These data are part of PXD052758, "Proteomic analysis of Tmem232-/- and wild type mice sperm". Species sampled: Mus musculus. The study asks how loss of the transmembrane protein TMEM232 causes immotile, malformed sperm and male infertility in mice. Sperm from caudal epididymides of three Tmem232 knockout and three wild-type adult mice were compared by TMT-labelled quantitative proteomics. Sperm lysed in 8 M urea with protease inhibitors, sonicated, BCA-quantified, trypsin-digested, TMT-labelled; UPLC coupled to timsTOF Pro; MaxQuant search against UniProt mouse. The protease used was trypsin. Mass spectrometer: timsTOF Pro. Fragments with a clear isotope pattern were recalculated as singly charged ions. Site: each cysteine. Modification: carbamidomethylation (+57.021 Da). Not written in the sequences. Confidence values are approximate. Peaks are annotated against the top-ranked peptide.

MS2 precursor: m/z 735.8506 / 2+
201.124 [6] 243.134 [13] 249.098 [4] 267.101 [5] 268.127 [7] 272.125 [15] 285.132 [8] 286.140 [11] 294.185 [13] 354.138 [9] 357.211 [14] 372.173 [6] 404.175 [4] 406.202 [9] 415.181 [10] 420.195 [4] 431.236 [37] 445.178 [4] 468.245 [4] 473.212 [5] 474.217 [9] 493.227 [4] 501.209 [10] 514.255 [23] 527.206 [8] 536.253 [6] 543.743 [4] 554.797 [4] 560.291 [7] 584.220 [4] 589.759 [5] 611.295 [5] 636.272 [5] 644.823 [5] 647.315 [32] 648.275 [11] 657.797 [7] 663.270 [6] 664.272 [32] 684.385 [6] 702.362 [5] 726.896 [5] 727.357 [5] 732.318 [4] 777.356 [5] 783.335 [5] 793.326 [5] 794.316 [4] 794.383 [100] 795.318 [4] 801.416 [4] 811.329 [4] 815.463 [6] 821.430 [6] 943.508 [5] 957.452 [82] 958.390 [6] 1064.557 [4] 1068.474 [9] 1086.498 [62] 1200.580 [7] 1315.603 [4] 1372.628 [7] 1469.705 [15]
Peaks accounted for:
294.185 → y(2) +FK
431.236 → y(3) +H
560.291 → y(4) +E
647.315 → y(5) +S
794.383 → y(6) +F
957.452 → y(7) +Y
1086.498 → y(8) +E
543.743 → y(8)++
657.797 → y(10)++ +DL
272.125 → b(3) +VGD
514.255 → b(5) +LE
777.356 → y(6)-NH3
1068.474 → y(8)-H2O
243.134 → internal LE
286.140 → internal GDL
415.181 → internal GDLE
501.209 → internal FSEH
Peptide candidates: {"VGDLEYFSEHFK": "99%"}
Mods: none
Monoisotopic mass: 1469.6827 Da
Precursor mass error: +2.7 ppm
Explained intensity: 59%
Cleavages seen: 9 of 11
From protein: Hyaluronidase PH-20 (Spam1, P48794)
Location: 423-434
Neutral mass: 1469.687 Da
Residues whose order the peaks leave open: V1-G2, F11-K12